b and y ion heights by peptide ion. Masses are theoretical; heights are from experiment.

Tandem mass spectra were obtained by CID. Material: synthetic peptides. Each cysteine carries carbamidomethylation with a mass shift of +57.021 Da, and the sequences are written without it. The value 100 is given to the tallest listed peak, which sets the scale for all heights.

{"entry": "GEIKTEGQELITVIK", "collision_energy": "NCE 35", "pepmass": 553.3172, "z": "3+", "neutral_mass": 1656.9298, "peaks": {"187.071": [16, "b2"], "260.197": [10, "y2"], "287.202": [3, "y5²⁺"], "300.155": [7, "b3"], "329.674": [2, "b6²⁺"], "343.744": [10, "y6²⁺"], "358.185": [1, "b7²⁺"], "359.265": [10, "y3"], "408.265": [15, "y7²⁺"], "422.214": [31, "b8²⁺"], "428.250": [4, "b4"], "460.313": [52, "y4"], "472.295": [11, "y8²⁺"], "486.735": [71, "b9²⁺"], "500.806": [10, "y9²⁺"], "529.298": [31, "b5"], "543.277": [95, "b10²⁺"], "565.327": [1, "y10²⁺"], "573.397": [100, "y5"], "599.819": [37, "b11²⁺"], "615.851": [5, "y11²⁺"], "650.343": [14, "b12²⁺"], "658.341": [13, "b6"], "679.898": [44, "y12²⁺"], "686.481": [59, "y6"], "699.877": [22, "b13²⁺"], "715.362": [12, "b7"], "736.440": [63, "y13²⁺"], "756.419": [52, "b14²⁺"], "815.524": [46, "y7"], "843.421": [19, "b8"], "972.463": [22, "b9"], "1085.547": [4, "b10"]}}

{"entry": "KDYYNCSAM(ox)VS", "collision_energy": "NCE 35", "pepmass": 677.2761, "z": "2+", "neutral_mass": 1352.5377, "peaks": {"205.118": [2, "y2"], "352.154": [3, "y3"], "407.193": [2, "b3"], "510.223": [3, "y5"], "570.256": [12, "b4"], "575.221": [19, "b9²⁺"], "624.755": [100, "b10²⁺"], "670.253": [2, "y6"], "684.299": [2, "b5"], "784.296": [5, "y7"], "844.329": [5, "b6"], "931.361": [3, "b7"], "947.360": [3, "y8"], "1002.399": [8, "b8"], "1149.434": [21, "b9"], "1225.450": [5, "y10"]}}

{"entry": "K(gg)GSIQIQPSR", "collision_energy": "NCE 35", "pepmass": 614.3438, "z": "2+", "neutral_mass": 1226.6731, "peaks": {"175.119": [2, "y1"], "262.151": [2, "y2"], "300.167": [10, "b2"], "300.677": [1, "y5²⁺"], "314.674": [1, "b5²⁺"], "359.204": [100, "y3"], "371.216": [1, "b6²⁺"], "387.199": [7, "b3"], "464.764": [1, "y8²⁺"], "487.262": [45, "y4"], "493.275": [1, "y9²⁺"], "500.283": [18, "b4"], "600.346": [21, "y5"], "628.341": [9, "b5"], "728.405": [34, "y6"], "741.425": [36, "b6"], "841.489": [13, "y7"], "869.484": [71, "b7"], "928.521": [17, "y8"], "966.537": [2, "b8"], "985.543": [5, "y9"], "1053.569": [2, "b9"]}}

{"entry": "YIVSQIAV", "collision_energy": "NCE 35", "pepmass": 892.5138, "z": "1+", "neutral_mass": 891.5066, "peaks": {"277.155": [2, "b2"], "376.223": [4, "b3"], "430.266": [2, "y4"], "517.298": [7, "y5"], "591.314": [29, "b5"], "616.366": [6, "y6"], "704.398": [100, "b6"], "729.451": [2, "y7"], "775.435": [64, "b7"]}}

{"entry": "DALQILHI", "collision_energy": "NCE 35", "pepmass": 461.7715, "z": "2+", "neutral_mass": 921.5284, "peaks": {"187.071": [28, "b2"], "269.161": [55, "y2"], "300.155": [47, "b3"], "312.197": [3, "y5²⁺"], "368.739": [85, "y6²⁺"], "382.245": [51, "y3"], "396.224": [29, "b7²⁺"], "404.258": [5, "y7²⁺"], "428.214": [25, "b4"], "495.329": [65, "y4"], "541.298": [30, "b5"], "623.388": [100, "y5"], "654.382": [40, "b6"], "736.472": [40, "y6"], "791.441": [21, "b7"]}}

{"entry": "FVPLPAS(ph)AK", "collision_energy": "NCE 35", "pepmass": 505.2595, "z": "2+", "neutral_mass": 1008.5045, "peaks": {"247.144": [33, "b2"], "333.665": [12, "y6²⁺"], "382.191": [100, "y7²⁺"], "456.185": [10, "y4"], "457.281": [1, "b4"], "553.238": [6, "y5"], "554.334": [2, "b5"], "763.375": [92, "y7"]}}

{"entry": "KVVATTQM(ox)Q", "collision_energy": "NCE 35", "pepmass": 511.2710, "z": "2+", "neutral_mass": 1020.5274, "peaks": {"147.076": [4, "y1"], "228.171": [29, "b2"], "294.112": [36, "y2"], "327.239": [46, "b3"], "398.276": [72, "b4"], "422.170": [20, "y3"], "438.236": [8, "b8²⁺"], "499.324": [67, "b5"], "523.218": [38, "y4"], "600.372": [19, "b6"], "624.266": [100, "y5"], "695.303": [20, "y6"], "728.430": [28, "b7"], "794.371": [87, "y7"], "875.466": [44, "b8"]}}

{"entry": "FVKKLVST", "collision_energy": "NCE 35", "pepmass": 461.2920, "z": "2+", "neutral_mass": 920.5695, "peaks": {"207.098": [16, "y2"], "247.144": [25, "b2"], "306.166": [1, "y3"], "338.224": [15, "y6²⁺"], "358.247": [8, "b6²⁺"], "375.239": [5, "b3"], "387.758": [32, "y7²⁺"], "401.763": [18, "b7²⁺"], "419.250": [2, "y4"], "503.334": [3, "b4"], "547.345": [17, "y5"], "616.418": [8, "b5"], "675.440": [100, "y6"], "715.487": [41, "b6"], "774.508": [6, "y7"], "802.519": [6, "b7"]}}

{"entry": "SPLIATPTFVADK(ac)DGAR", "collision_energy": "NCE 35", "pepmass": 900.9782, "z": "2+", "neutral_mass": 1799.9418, "peaks": {"298.176": [5, "b3"], "303.178": [2, "y3"], "411.260": [8, "b4"], "482.297": [8, "b5"], "583.345": [14, "b6"], "588.310": [3, "y5"], "609.809": [1, "y11²⁺"], "660.333": [3, "y12²⁺"], "703.337": [4, "y6"], "752.394": [3, "y14²⁺"], "774.374": [11, "y7"], "781.445": [1, "b8"], "808.936": [3, "y15²⁺"], "857.462": [2, "y16²⁺"], "873.442": [9, "y8"], "928.514": [2, "b9"], "1020.511": [4, "y9"], "1027.582": [5, "b10"], "1098.619": [3, "b11"], "1121.559": [3, "y10"], "1213.646": [2, "b12"], "1218.611": [100, "y11"], "1319.659": [38, "y12"], "1383.752": [1, "b13"], "1390.696": [32, "y13"], "1498.779": [3, "b14"], "1503.780": [3, "y14"]}}

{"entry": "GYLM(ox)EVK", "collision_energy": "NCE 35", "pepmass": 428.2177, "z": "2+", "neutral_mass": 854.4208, "peaks": {"147.113": [9, "y1"], "221.092": [23, "b2"], "246.181": [6, "y2"], "318.175": [18, "y5²⁺"], "334.176": [9, "b3"], "375.224": [8, "y3"], "399.707": [13, "y6²⁺"], "481.212": [3, "b4"], "522.259": [30, "y4"], "610.254": [8, "b5"], "635.343": [100, "y5"], "709.323": [28, "b6"]}}

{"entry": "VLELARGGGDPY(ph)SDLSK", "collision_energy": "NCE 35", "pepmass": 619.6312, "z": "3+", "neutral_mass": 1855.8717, "peaks": {"213.160": [8, "b2"], "342.202": [4, "b3"], "347.229": [1, "y3"], "427.248": [1, "b9²⁺"], "445.189": [37, "y7²⁺"], "455.286": [3, "b4"], "484.762": [6, "b10²⁺"], "502.702": [3, "y8²⁺"], "526.324": [1, "b5"], "531.213": [2, "y9²⁺"], "549.288": [2, "y5"], "588.234": [4, "y11²⁺"], "666.285": [6, "y12²⁺"], "682.425": [2, "b6"], "701.804": [22, "y13²⁺"], "758.346": [31, "y14²⁺"], "822.867": [100, "y15²⁺"], "853.489": [1, "b9"], "879.409": [10, "y16²⁺"], "889.370": [9, "y7"], "968.516": [9, "b10"]}}